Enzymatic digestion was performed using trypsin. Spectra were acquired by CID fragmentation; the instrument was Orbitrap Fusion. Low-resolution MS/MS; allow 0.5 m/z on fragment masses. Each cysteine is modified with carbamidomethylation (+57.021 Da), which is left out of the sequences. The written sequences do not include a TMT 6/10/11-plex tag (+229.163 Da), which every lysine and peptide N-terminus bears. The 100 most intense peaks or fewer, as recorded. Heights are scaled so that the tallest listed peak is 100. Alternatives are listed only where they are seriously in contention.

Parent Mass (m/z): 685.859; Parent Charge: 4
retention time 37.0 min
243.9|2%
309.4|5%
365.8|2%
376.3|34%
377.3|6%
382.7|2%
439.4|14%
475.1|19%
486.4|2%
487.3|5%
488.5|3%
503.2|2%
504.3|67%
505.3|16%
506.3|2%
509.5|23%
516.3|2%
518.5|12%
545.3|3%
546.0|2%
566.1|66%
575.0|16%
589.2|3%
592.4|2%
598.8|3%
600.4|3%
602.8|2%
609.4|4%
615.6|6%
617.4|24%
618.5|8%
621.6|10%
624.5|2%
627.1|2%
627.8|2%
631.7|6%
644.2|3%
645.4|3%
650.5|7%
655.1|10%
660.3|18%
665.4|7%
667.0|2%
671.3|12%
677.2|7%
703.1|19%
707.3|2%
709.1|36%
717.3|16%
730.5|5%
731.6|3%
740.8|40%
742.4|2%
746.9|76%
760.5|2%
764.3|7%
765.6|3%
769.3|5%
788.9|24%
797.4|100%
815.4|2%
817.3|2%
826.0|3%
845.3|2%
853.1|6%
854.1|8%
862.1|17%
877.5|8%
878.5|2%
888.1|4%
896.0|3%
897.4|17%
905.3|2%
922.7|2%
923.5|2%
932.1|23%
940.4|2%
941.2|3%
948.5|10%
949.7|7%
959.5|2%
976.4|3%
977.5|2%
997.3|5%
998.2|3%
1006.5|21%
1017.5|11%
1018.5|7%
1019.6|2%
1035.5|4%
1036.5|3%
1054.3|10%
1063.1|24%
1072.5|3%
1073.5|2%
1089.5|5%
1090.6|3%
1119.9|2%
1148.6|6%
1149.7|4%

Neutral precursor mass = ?
M = (m/z − 1.00728) × 4 = 2739.407 Da.

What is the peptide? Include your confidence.
QGEYGLASICNGGGGASAMLIQK, near certain

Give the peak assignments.
* 504.3 = y2
* 740.8 = b12(2+)
* 376.3 = y1
* 617.4 = y3
* 660.3 = y12(2+)
* 897.4 = y16(2+)
* 717.3 = y13(2+)
* 505.3 = y2 13C
* 439.4 = b6(2+)
* 518.5 = b8(2+)
* 1017.5 = y19(2+) or b8-H2O
* 948.5 = b7
* 877.5 = b6
* 618.5 = y3 13C
* 949.7 = b7 13C
* 764.3 = b5
* 1148.6 = b9
* 377.3 = y1 13C
* 730.5 = y4
* 1149.7 = b9 13C
* 1035.5 = b8
* 731.6 = y4 13C
* 1036.5 = b8 13C
* 707.3 = b4
* 878.5 = b6 13C

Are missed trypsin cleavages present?
Zero missed sites.

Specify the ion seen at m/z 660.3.
m/z 660.3 = y12(2+); the last 12 residues (GGGGASAMLIQK), charge 2+.